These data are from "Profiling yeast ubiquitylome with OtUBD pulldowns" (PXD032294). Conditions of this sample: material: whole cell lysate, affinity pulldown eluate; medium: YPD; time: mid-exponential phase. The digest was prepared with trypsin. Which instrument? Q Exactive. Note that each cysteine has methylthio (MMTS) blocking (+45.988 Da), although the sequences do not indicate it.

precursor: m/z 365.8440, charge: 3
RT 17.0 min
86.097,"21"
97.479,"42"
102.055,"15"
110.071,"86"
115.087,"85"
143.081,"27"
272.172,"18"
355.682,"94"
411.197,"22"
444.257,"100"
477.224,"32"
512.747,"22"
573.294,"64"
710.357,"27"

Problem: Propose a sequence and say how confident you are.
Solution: AANEHETAPR
Est. probability: 0.99

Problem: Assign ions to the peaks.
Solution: {"y2": 272.17, "y4": 444.26, "y5": 573.29, "y6": 710.36, "y6^2": 355.68, "y8^2": 477.22, "y9^2": 512.75, "b2": 143.08, "y7-H2O^2": 411.20, "a2": 115.09, "imm. E": 102.06, "imm. H": 110.07}